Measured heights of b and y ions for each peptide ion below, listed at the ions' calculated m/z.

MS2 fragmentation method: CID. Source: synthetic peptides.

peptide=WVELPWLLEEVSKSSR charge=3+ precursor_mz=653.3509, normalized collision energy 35
286.1550 5 b2
415.1976 3 b3
517.7775 3 y9++
528.2817 3 b4
625.3344 3 b5
715.8856 44 y12++
772.4276 12 y13++
836.9489 100 y14++
886.4831 8 y15++

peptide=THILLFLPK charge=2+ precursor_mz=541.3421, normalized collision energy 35
239.1139 46 b2
244.1656 16 y2
352.1979 34 b3
357.2496 6 y3
465.2820 7 b4
490.8182 24 y8++
504.3181 11 y4
578.3661 7 b5
617.4021 14 y5
725.4344 13 b6
730.4861 58 y6
838.5186 21 b7
843.5703 100 y7

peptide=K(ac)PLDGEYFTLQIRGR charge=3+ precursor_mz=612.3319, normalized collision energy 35
268.1656 9 b2
381.2496 16 b3
422.2616 1 y7++
496.2766 11 b4
496.7398 2 b8++
547.2637 1 b9++
577.3275 15 y9++
603.8057 2 b10++
641.8488 3 y10++
670.3595 70 y11++
682.3406 3 b6
727.8730 50 y12++
784.4150 100 y13++
802.4276 2 b13++
832.9414 99 y14++
845.4039 2 b7

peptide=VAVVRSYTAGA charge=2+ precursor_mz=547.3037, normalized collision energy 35
171.1128 14 b2
218.1135 21 y3
270.1812 23 b3
319.1612 38 y4
369.2496 14 b4
388.2267 4 b7++
412.7167 13 y8++
438.7505 18 b8++
462.2509 69 y9++
474.2691 49 b9++
482.2245 15 y5
497.7694 6 y10++
502.7798 100 b10++
525.3508 58 b5
569.2566 21 y6
612.3828 15 b6
725.3577 49 y7
775.4461 86 b7
824.4261 59 y8
876.4938 87 b8
923.4945 72 y9
947.5309 94 b9
994.5316 8 y10
1004.5524 4 b10

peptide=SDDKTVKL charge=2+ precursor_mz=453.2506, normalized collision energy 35
132.1019 2 y1
203.0663 16 b2
260.1969 18 y2
294.7076 4 y5++
318.0932 8 b3
352.2211 100 y6++
359.2653 5 y3
387.7032 17 b7++
409.7346 11 y7++
446.1881 3 b4
460.3130 8 y4
547.2358 5 b5
588.4079 12 y5
646.3043 47 b6
703.4349 18 y6
774.3992 13 b7
818.4618 1 y7

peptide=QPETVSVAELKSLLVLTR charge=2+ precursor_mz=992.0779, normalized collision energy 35
389.2507 20 y3
488.3191 30 y4
601.4032 30 y5
714.4872 30 y6
714.9429 30 y13++
801.5193 100 y7
815.0009 30 y15++
854.4982 20 b16++
879.5222 60 y16++
928.0486 70 y17++
929.6143 70 y8
941.4575 20 b9
1042.6982 60 y9
1171.7408 50 y10
1242.7780 100 y11
1269.6685 20 b12
1341.8464 30 y12
1428.8784 80 y13
1527.9469 10 y14

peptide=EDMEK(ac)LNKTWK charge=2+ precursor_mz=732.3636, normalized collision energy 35
245.0768 2 b2
333.1921 14 y2
376.1173 2 b3
395.2345 1 y6++
434.2398 17 y3
480.2873 11 y7++
505.1599 2 b4
544.8086 11 y8++
562.3348 10 y4
610.3288 100 y9++
659.3108 7 b10++
667.8423 16 y10++
675.2654 6 b5
676.3777 30 y5
788.3495 7 b6
789.4617 32 y6
902.3924 4 b7
959.5673 24 y7
1030.4874 5 b8
1088.6099 10 y8
1131.5350 19 b9
1219.6504 3 y9
1317.6144 15 b10

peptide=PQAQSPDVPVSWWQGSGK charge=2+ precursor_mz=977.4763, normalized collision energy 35
297.1557 2 b3
348.1878 3 y4
425.2143 8 b4
476.2463 3 y5
512.2463 8 b5
609.2991 1 b6
662.3256 11 y6
721.8568 1 y13++
724.3260 14 b7
823.3945 20 b8
848.4050 7 y7
864.9207 3 y16++
920.4472 1 b9
928.9500 2 y17++
935.4370 19 y8
1019.5156 8 b10
1034.5054 2 y9
1106.5476 3 b11
1131.5582 100 y10
1230.6266 26 y11
1292.6270 6 b12
1345.6536 3 y12
1442.7063 55 y13
1478.7063 4 b13
1529.7383 22 y14
1606.7649 4 b14
1657.7969 3 y15
1728.8340 10 y16
1750.8184 1 b16

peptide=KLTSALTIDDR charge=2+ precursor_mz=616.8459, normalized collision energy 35
175.1190 12 y1
242.1863 15 b2
290.1459 83 y2
307.6972 3 b6++
310.1559 5 y5++
343.2340 9 b3
358.2211 3 b7++
366.6980 1 y6++
402.2165 6 y7++
405.1729 9 y3
414.7631 13 b8++
430.2660 9 b4
445.7325 5 y8++
472.2766 5 b9++
496.2564 3 y9++
501.3031 18 b5
518.2569 32 y4
552.7984 20 y10++
619.3046 2 y5
715.4349 17 b7
732.3887 46 y6
803.4258 29 y7
828.5189 15 b8
890.4578 38 y8
943.5459 100 b9
991.5055 97 y9
1058.5729 25 b10
1104.5895 50 y10

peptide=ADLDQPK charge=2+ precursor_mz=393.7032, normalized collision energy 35
147.1128 3 y1
187.0713 38 b2
244.1656 15 y2
300.1554 22 b3
358.1847 4 y6++
372.2242 18 y3
415.1823 5 b4
487.2511 44 y4
543.2409 8 b5
600.3351 100 y5
715.3621 8 y6

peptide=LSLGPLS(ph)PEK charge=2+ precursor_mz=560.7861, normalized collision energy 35
201.1234 12 b2
276.1554 1 y2
314.2074 3 b3
327.1489 1 y5++
371.2289 14 b4
373.2082 11 y3
375.6753 12 y6++
404.1860 9 y7++
460.7281 100 y8++
468.2816 2 b5
504.2441 15 y9++
540.2065 14 y4
581.3657 4 b6
653.2906 5 y5
748.3641 1 b7
750.3433 48 y6
807.3648 79 y7
920.4489 35 y8
974.4594 4 b9
1007.4809 11 y9

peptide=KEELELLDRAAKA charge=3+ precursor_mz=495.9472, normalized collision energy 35
218.1499 3 y2
258.1448 10 b2
360.2242 2 y4
371.7027 3 b6++
372.7218 4 y7++
387.1874 8 b3
428.2448 2 b7++
429.2638 20 y8++
485.7582 5 b8++
516.3253 6 y5
550.3271 13 y10++
563.8088 4 b9++
599.3273 10 b10++
614.8484 25 y11++
629.3141 27 b5
631.3522 14 y6
634.8459 26 b11++
679.3698 100 y12++
698.8934 21 b12++
742.3981 9 b6
744.4363 9 y7
857.5203 3 y8
970.5092 3 b8
986.5629 1 y9

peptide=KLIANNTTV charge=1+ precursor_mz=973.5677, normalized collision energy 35
320.1816 3 y3
355.2704 7 b3
426.3075 27 b4
434.2245 4 y4
540.3504 17 b5
548.2675 6 y5
619.3046 29 y6
654.3933 30 b6
732.3887 18 y7
755.4410 66 b7
845.4727 14 y8
856.4887 100 b8